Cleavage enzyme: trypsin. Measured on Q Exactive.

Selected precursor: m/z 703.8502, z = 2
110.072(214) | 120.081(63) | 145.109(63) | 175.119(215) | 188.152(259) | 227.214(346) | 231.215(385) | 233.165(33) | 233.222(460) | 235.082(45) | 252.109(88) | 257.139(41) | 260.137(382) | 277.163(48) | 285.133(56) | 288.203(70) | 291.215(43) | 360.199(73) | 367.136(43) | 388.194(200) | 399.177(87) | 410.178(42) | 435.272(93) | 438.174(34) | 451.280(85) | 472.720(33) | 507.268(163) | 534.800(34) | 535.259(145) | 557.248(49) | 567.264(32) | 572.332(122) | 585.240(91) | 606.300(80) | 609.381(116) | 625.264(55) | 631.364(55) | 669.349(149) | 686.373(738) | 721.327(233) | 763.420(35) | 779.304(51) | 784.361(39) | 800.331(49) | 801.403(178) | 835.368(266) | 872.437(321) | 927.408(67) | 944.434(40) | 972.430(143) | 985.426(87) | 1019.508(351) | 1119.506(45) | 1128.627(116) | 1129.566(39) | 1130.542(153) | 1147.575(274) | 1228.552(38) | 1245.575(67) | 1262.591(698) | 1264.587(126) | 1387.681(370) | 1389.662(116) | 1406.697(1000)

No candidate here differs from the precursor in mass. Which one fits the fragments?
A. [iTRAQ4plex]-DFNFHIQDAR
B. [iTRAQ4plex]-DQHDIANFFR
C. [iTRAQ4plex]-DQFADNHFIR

[iTRAQ4plex]-DQFADNHFIR, choice C. Ion matches (b and y): 3 for A, 5 for B and 17 for C.

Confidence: near certain
Annotation: {"110.072": "imm H", "120.081": "imm F", "145.109": "tag ion", "175.119": "y1", "252.109": "int. NH", "257.139": "int. HF-CO", "260.137": "b1", "285.133": "int. HF", "288.203": "y2", "360.199": "a2", "367.136": "int. DNH", "388.194": "b2", "399.177": "int. NHF", "435.272": "y3", "438.174": "int. ADNH", "507.268": "a3", "535.259": "b3", "572.332": "y4", "606.300": "b4", "669.349": "y5-NH3", "686.373": "y5", "721.327": "b5", "801.403": "y6", "835.368": "b6", "872.437": "y7", "944.434": "a7", "972.430": "b7", "1019.508": "y8", "1119.506": "b8", "1130.542": "y9-NH3", "1147.575": "y9", "1406.697": "precursor"}